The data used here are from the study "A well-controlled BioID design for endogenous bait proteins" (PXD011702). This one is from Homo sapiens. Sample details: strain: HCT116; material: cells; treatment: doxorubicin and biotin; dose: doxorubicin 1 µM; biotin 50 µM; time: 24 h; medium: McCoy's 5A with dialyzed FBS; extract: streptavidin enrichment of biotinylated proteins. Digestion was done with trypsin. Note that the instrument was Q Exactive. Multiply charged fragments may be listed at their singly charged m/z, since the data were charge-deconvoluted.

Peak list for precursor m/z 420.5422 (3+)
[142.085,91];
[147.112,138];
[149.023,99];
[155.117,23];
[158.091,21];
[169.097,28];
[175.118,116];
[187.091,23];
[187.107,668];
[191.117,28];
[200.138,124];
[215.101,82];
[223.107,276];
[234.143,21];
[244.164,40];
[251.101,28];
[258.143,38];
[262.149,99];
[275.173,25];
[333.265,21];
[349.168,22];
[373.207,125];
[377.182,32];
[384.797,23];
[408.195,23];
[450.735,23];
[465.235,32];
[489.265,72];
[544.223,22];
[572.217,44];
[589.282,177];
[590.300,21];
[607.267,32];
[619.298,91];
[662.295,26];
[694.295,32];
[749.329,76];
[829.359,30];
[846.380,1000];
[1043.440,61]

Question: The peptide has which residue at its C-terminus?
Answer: K, lysine.

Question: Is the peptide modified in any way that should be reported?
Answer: Nope.

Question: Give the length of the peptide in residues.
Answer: Peptide length = 11 residues.

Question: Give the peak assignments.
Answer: 147.112 y1, 275.173 y2, 662.295 y5, 749.329 y6, 846.380 y7, 215.101 b2, 829.359 y7-NH3, 187.107 a2, 258.143 a3, 200.138 AK internal, 572.217 PSEEE internal

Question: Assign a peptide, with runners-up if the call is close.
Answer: DVAKPSEEEQK (confidence 99%)

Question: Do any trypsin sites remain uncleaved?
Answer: Zero missed sites.

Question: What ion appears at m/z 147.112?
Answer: The peak at m/z 147.112 is assigned to y1, which represents the last residue (K), charge 1+.

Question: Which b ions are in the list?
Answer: b2.